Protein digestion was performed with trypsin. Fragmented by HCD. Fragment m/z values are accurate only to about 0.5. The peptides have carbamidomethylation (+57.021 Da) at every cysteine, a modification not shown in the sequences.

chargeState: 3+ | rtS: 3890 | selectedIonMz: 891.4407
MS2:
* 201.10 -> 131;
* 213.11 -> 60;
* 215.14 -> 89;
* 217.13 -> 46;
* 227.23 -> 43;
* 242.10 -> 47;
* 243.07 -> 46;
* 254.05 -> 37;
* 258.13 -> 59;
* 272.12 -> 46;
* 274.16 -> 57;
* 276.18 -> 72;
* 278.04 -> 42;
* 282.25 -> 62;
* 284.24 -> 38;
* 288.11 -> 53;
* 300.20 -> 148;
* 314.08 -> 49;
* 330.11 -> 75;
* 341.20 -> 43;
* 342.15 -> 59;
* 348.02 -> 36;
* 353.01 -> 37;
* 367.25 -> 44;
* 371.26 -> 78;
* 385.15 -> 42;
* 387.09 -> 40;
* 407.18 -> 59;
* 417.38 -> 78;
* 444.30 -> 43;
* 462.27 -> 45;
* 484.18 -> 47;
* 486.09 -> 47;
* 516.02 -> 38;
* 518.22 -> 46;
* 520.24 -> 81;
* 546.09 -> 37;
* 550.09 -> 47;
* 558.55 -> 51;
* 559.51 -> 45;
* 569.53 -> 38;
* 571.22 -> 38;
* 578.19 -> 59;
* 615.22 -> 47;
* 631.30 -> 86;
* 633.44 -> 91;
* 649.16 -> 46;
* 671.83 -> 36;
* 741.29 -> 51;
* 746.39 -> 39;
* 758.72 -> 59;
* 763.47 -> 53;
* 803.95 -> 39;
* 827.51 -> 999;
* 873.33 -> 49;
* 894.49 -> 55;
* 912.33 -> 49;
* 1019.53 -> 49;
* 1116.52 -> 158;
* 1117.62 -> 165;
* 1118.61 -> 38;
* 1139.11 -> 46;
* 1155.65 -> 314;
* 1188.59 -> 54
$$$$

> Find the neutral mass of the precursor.
Applying (m/z − 1.00728) × 3 yields 2671.300 Da.

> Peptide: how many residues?
Length: 24 residues.

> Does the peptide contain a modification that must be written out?
Yes, the peptide bears oxidation on M12.

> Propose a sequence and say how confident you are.
TIESFAIQEAGM(ox)FDPDTGLLLMTR
Match probability: 0.99
Lower-ranked matches: none found

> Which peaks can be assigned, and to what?
b2+ = 215.14, y2-H2O+ = 258.13, y2+ = 276.18, y3+ = 407.18, y4+ = 520.24, b5+ = 578.19, b6-H2O+ = 631.30, y5+ = 633.44, y6+ = 746.39, y13++ = 763.47, y15++ or b15++ = 827.51, y10+ = 1116.52

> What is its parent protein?
Uncharacterized protein YozO (yozO, O31847), residues 64 to 87.

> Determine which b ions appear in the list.
b2 and b5.

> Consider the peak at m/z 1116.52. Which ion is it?
m/z 1116.52 represents y10+, namely the last 10 residues (PDTGLLLMTR), charge 1+.